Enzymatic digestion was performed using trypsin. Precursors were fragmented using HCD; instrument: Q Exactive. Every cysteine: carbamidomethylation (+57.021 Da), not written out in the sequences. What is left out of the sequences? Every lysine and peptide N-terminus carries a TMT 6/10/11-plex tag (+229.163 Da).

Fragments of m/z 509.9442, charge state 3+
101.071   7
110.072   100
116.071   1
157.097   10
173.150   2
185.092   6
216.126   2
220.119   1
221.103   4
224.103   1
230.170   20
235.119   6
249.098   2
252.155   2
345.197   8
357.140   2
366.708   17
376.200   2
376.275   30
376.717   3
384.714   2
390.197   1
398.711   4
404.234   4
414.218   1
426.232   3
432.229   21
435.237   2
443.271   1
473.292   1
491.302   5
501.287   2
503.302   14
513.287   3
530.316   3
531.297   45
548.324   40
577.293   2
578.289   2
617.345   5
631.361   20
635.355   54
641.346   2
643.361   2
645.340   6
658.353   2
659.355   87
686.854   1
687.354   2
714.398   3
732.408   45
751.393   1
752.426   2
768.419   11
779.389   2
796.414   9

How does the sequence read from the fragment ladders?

The precursor appears at m/z 509.9442 with charge 3+; its neutral mass is 1526.811 Da.

Start at 19.018 (water plus a proton) and follow the y series from the C-terminus:
y1 376.275: +357.257 = K(+229.16)
y2 491.302: +115.027 = D
y3 548.324: +57.022 = G
y4 635.355: +87.031 = S
y5 732.408: +97.053 = P
Gap from the last y ion to MH+: 795.41 = a gap (residues unknown)

Reading from the N-terminal end, the b series starts at a proton (1.007):
b1 345.197: +344.190 = D with the terminal +229.16
b2 432.229: +87.032 = S
b3 531.297: +99.068 = V
b4 659.355: +128.058 = Q
b5 796.414: +137.059 = H

The sequence assigned to this spectrum is DSVQHPSGDK, and its computed mass is 1526.809 Da.

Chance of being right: 0.99
Fragment assignments: 101.071: imm Q; 110.072: imm H; 157.097: int. PS-CO; 185.092: int. PS; 230.170: tag ion; 235.119: int. HP; 345.197: b(1); 357.140: int. PSGD; 366.708: y(5)^2; 376.275: y(1); 390.197: b(5)-NH3^2; 398.711: b(5)^2; 404.234: a(2); 414.218: b(2)-H2O; 426.232: y(6)-H2O^2; 432.229: b(2); 435.237: y(6)^2; 473.292: y(2)-H2O; 491.302: y(2); 503.302: a(3); 513.287: b(3)-H2O; 530.316: y(3)-H2O; 531.297: b(3); 548.324: y(3); 617.345: y(4)-H2O; 631.361: a(4); 635.355: y(4); 641.346: b(4)-H2O; 659.355: b(4); 714.398: y(5)-H2O; 732.408: y(5); 768.419: a(5); 779.389: b(5)-NH3; 796.414: b(5)